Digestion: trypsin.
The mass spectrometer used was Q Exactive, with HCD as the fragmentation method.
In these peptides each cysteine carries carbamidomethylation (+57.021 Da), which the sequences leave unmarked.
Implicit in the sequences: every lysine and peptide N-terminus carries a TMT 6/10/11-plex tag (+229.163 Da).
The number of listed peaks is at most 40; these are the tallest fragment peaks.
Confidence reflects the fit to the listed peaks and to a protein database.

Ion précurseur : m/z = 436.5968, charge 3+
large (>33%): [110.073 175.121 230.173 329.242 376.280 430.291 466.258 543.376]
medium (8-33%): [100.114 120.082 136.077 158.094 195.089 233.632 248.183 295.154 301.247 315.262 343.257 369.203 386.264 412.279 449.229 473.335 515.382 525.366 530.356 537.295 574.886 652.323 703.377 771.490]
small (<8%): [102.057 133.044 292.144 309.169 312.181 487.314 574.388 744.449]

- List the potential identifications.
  {"VTIIDAPGHR": "confident, 99%"}

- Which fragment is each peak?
  whole tag 230.173
b2+ 430.291
b3+ 543.376
y4+ 466.258
y1+ 175.121
immonium H 110.073
b1+ 329.242
y5+ 537.295
b5+ 771.490
y4++ 233.632
y6+ 652.323
y3+ 369.203
a3+ 515.382
a1+ 301.247
y1-NH3+ 158.094
b2-H2O+ 412.279
int GH 195.089
y4-NH3+ 449.229
y2-NH3+ 295.154
b3-H2O+ 525.366
int PGH 292.144
y2+ 312.181

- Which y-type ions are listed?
  y1, y2, y3, y4, y5 and y6.

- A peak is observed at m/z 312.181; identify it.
  That peak, m/z 312.181, is y2+: the last 2 residues (HR), charge 1+.

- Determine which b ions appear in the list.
  b1, b2, b3 and b5.